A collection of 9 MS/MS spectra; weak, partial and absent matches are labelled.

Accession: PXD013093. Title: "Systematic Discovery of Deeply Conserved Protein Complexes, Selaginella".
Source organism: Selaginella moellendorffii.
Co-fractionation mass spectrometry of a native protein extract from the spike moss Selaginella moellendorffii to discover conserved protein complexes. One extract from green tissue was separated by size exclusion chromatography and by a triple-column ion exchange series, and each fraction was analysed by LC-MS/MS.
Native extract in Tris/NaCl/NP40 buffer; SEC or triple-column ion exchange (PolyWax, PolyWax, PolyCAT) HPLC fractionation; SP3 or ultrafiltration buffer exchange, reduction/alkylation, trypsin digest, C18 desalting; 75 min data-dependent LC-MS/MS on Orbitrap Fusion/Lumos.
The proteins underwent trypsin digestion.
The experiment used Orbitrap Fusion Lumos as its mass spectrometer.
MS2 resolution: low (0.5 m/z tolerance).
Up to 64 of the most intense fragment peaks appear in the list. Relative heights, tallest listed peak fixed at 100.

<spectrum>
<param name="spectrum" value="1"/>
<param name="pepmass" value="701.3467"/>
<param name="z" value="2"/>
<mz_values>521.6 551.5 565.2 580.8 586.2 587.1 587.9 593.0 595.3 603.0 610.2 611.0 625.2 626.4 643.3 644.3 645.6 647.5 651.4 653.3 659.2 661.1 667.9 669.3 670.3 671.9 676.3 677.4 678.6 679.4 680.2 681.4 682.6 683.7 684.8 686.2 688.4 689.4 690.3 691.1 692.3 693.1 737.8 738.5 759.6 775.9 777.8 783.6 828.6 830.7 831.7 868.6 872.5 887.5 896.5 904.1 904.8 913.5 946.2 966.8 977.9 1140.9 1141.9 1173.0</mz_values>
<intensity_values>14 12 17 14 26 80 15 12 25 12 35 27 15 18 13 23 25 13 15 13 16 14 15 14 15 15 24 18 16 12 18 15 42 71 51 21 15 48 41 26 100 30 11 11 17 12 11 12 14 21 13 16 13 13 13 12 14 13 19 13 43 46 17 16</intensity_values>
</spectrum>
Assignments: b5-NH3 (626.4), y7 (645.6), prec-H2O^2+ (692.3), y8 (759.6), y9 (830.7), y9 iso1 (831.7), b8 (913.5), y10 (977.9), y11 (1140.9), y11 iso1 (1141.9)
Call: NM[+15.9949]YFANGVALSAK
How sure: 99%
Formula: C62H96N16O19S

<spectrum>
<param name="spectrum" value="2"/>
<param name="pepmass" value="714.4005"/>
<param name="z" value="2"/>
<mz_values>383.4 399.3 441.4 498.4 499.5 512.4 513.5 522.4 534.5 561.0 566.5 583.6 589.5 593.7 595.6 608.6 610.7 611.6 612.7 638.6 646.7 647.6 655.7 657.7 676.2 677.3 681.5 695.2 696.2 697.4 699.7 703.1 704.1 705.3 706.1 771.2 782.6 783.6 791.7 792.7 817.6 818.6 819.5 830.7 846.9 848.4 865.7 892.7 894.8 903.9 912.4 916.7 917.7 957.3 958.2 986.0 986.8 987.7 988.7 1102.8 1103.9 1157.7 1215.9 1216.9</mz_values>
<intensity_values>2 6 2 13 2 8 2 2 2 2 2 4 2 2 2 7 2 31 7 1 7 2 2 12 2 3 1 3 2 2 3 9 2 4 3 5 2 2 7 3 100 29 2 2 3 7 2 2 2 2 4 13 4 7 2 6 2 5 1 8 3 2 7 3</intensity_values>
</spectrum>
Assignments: b5 (512.4), b5 iso1 (513.5), y4 (534.5), a6 (583.6), b6-H2O (593.7), y11^2+ (608.6), b6 (611.6), b6 iso1 (612.7), y7 (817.6), y7 iso1 (818.6), y8 (916.7), y8 iso1 (917.7), y9 (987.7), y9 iso1 (988.7), y10 (1102.8), y10 iso1 (1103.9), y11 (1215.9), y11 iso1 (1216.9)
Call: LVIDAVPSVEMVR
How sure: 99%
Formula: C63H110N16O19S

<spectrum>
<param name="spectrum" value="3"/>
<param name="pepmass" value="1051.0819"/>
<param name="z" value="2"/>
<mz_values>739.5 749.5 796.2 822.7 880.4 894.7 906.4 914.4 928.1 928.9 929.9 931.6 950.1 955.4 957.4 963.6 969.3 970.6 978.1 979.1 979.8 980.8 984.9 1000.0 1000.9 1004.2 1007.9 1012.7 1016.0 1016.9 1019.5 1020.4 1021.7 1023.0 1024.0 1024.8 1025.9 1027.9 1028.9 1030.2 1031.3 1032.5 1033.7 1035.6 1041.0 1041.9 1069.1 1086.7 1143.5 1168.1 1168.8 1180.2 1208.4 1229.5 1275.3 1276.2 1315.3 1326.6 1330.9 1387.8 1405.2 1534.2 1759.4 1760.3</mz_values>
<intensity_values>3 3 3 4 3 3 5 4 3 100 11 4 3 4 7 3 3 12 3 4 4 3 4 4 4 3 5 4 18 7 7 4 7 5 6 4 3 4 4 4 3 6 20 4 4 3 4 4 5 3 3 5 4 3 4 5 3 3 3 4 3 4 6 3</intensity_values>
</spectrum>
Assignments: y17^2+ (928.9), y9 (1016.0), y9 iso1 (1016.9), b11 (1086.7), y11 (1276.2), y12 (1405.2), y13 (1534.2), y16 (1759.4), y16 iso1 (1760.3)
Call: SGTPPGAEEFLPALIYVVIK
How sure: 90%
Formula: C100H157N21O28

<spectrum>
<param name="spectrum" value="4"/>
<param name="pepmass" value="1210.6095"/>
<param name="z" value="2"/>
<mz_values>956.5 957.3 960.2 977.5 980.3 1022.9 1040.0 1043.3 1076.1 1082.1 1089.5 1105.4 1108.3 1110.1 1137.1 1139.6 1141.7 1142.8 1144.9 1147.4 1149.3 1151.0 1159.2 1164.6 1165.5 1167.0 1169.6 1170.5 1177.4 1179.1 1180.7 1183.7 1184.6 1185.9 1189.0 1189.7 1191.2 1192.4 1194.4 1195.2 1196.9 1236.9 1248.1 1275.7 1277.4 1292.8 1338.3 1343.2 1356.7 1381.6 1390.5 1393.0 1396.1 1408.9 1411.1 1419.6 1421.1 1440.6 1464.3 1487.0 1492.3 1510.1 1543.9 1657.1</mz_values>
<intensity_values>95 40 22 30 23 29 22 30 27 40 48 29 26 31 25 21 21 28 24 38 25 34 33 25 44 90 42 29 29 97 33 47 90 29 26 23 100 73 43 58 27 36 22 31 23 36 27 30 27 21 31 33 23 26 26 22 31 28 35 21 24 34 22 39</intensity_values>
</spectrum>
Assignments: b12-NH3 (1381.6)
Call: KGYEVLYM[+15.9949]VDAIDEYAVGQLK
How sure: 60%

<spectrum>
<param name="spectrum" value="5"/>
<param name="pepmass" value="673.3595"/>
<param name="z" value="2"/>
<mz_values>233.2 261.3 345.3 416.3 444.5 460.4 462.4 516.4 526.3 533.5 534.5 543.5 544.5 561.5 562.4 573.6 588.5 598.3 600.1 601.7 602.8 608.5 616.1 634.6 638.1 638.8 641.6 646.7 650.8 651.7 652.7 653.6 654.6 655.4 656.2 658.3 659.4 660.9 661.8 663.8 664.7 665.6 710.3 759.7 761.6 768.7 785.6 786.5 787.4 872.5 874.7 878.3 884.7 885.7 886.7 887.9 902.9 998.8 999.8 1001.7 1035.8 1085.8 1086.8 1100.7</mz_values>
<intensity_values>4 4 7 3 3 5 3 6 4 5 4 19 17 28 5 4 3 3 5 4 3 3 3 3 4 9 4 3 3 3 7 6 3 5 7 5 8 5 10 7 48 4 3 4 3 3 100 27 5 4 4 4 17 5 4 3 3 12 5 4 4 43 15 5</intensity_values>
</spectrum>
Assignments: a2 (233.2), b2 (261.3), y3 (345.3), b4-H2O (444.5), y4 (460.4), b4 (462.4), a5 (533.5), b5-H2O or y10^2+ (543.5), b5 (561.5), b5 iso1 (562.4), y5 (573.6), b6-NH3 (659.4), prec-H2O^2+ (664.7), y7 (785.6), y7 iso1 (786.5), y8 (884.7), y8 iso1 (885.7), y9 (998.8), y9 iso1 (999.8), b9 (1001.7), y10 (1085.8), y10 iso1 (1086.8), b10 (1100.7)
Call: FLSNVDPIDVAR
How sure: 99%
Formula: C60H96N16O19

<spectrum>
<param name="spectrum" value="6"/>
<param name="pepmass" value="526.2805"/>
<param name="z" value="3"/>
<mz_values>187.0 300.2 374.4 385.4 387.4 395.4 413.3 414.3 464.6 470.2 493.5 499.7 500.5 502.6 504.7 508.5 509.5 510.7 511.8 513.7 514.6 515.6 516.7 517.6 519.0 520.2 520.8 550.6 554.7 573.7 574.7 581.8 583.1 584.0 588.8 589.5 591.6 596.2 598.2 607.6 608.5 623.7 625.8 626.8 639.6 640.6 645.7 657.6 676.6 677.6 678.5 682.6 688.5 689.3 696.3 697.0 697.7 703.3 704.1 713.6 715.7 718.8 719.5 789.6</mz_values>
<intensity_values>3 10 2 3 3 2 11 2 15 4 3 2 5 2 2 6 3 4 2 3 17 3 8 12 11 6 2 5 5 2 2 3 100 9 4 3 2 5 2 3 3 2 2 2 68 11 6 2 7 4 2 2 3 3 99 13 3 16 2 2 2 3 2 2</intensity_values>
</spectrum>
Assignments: b2 (187.0), b3 (300.2), y3 (387.4), b4 (413.3), b4 iso1 (414.3), y11^3+ (464.6), b9^2+ (514.6), y7^2+ (519.0), y9^2+ (583.1), y10^2+ (639.6), y11^2+ (696.3), y5 (713.6)
Call: GELLGAHWYYVLR
How sure: 99%
Formula: C76H109N19O18

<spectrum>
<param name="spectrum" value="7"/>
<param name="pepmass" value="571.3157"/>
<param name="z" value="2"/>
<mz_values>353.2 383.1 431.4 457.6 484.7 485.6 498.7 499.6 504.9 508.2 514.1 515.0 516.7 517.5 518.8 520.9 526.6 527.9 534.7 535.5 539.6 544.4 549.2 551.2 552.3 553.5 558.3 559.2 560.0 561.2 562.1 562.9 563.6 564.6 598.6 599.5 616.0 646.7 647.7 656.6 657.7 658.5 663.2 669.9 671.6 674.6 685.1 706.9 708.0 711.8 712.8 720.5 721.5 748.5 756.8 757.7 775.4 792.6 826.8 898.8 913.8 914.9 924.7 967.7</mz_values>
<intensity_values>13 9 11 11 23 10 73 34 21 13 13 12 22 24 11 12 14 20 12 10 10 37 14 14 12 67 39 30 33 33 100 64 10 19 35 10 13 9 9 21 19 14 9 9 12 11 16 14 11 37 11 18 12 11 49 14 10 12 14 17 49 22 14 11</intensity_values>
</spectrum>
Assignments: b4 (431.4), y4 (484.7), b5 (544.4), y5 (598.6), y5 iso1 (599.5), b6 (658.5), y6 (711.8), y6 iso1 (712.8), y7 (826.8), y8 (913.8), y8 iso1 (914.9), b9 (967.7)
Call: DLSDINPLVR
How sure: 99%
Formula: C49H84N14O17

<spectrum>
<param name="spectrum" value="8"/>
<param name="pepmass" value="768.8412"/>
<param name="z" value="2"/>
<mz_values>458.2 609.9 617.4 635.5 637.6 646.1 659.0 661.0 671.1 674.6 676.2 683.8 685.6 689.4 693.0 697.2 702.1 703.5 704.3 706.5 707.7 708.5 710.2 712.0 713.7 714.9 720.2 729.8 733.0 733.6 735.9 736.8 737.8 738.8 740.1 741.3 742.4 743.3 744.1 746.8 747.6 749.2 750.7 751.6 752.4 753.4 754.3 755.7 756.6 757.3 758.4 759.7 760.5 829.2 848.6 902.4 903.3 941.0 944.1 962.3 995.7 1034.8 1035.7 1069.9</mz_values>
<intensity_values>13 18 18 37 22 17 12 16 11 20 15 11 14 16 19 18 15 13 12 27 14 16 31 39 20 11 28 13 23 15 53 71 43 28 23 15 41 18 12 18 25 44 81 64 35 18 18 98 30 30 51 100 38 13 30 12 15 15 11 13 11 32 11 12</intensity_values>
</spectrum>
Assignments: y6-H2O or y13^2+ (617.4), y6 (635.5), y14^2+ (661.0), b7 (689.4), y7 (706.5), y7 iso1 (707.7), prec-H2O^2+ (759.7), y9 (848.6), b10 (902.4), y11 (1034.8), y11 iso1 (1035.7)
Call: SESAQGEAAANAM[+15.9949]AGR
How sure: 90%
Formula: C58H97N21O26S

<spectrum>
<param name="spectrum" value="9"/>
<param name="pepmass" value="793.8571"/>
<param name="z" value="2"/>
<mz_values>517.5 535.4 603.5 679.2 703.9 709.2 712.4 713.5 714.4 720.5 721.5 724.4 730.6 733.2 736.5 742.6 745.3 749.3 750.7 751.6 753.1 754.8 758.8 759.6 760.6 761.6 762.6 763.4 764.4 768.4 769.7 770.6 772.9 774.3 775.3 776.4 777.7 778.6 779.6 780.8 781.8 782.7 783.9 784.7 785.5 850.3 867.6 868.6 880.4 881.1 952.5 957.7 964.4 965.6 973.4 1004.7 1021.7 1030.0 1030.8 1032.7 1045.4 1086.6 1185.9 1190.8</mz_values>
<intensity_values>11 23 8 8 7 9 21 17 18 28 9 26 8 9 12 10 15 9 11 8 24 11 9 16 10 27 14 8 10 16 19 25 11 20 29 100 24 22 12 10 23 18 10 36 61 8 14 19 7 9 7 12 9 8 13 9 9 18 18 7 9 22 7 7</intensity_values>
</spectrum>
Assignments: y6 (720.5), y6 iso1 (721.5), prec-H2O^2+ (784.7), b7-NH3 (850.3), b7 (867.6), b8 (964.4), b10 (1190.8)
Call: AVQEEM[+15.9949]YPPESYK
How sure: 99%
Formula: C70H103N15O25S